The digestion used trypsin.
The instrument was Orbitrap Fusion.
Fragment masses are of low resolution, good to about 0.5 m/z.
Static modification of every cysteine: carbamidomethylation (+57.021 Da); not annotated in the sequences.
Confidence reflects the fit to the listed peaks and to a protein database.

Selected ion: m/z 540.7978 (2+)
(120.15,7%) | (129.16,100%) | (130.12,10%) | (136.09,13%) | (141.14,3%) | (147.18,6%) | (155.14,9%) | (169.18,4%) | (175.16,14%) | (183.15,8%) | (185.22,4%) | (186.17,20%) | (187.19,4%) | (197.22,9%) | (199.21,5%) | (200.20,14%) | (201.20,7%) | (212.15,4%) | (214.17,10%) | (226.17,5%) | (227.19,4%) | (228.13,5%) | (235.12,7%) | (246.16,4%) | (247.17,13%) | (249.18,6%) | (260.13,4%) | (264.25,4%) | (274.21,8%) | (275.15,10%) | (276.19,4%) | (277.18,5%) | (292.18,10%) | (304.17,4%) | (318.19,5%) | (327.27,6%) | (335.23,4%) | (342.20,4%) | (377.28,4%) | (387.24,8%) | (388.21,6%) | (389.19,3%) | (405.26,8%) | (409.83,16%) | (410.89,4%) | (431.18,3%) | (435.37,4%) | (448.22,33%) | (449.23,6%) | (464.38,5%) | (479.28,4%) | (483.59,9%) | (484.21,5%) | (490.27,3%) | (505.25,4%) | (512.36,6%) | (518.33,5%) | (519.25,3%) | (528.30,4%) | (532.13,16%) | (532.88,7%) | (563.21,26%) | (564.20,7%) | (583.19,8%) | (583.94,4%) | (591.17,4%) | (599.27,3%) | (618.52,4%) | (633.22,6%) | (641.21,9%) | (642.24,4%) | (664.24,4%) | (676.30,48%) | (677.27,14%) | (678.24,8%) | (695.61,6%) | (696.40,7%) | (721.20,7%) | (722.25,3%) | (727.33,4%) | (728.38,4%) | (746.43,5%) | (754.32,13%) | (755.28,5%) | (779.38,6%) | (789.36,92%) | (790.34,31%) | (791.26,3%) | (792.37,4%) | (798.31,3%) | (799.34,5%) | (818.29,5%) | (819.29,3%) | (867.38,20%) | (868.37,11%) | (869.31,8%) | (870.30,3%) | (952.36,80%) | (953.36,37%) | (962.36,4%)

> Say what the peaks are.
mz,ion
175.16,y1 +R
335.23,y2 +C
448.22,y3 +L
563.21,y4 +D
676.30,y5 +L
789.36,y6 +L
952.36,y7 +Y
292.18,b2 +KY
405.26,b3 +L
518.33,b4 +L
633.22,b5 +D
746.43,b6 +L
431.18,y3-NH3
274.21,b2-H2O
275.15,b2-NH3
387.24,b3-H2O
377.28,a3
136.09,immonium Y
449.23,y3 isotope
564.20,y4 isotope
677.27,y5 isotope
790.34,y6 isotope
953.36,y7 isotope

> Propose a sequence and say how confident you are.
KYLLDLCR
Confidence: 0.99
Other contenders: none in contention

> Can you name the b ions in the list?
b2, b3, b4, b5 and b6.

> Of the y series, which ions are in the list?
y1, y2, y3, y4, y5, y6 and y7.

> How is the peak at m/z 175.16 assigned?
m/z 175.16 corresponds to y1, i.e. the last residue (R), charge 1+.

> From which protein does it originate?
Regulatory protein zeste (apt-RB, D3DMD0, Drosophila melanogaster), residues 105 to 112; number of other genes with the same peptide: 1.